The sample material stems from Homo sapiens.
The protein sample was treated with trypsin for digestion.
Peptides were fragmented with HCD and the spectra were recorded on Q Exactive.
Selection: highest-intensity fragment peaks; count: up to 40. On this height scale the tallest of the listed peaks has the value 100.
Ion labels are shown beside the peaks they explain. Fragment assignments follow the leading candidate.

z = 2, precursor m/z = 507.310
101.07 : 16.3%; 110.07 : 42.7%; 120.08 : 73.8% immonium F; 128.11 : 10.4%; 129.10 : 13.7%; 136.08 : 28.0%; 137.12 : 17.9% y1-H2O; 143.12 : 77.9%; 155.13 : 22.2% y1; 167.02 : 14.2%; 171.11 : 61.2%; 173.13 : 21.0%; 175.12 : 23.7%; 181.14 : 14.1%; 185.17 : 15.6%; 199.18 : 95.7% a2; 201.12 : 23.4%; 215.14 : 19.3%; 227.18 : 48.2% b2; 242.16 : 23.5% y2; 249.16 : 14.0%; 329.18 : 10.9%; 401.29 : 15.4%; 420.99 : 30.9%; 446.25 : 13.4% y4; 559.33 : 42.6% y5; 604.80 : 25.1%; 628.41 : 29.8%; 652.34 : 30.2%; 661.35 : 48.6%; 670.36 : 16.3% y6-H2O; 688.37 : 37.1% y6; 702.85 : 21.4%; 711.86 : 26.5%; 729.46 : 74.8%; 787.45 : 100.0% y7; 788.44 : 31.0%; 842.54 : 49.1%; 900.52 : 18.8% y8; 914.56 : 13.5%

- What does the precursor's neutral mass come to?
  From (m/z − 1.00728) × 2 we get 1012.605 Da.

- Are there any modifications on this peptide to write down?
  Yes, the peptide has a heavy SILAC label on K9.

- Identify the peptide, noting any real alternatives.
  LLVELGFSK[Label:13C(6)15N(2)]
Reliability: 0.99

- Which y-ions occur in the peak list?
  y1, y2, y4, y5, y6, y7 and y8.

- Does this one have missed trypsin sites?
  Missed sites: 0.

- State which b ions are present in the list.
  b2.

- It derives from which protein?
  Ribonucleoside-diphosphate reductase subunit M2 B (RRM2B, Q7LG56), residues 293 to 301.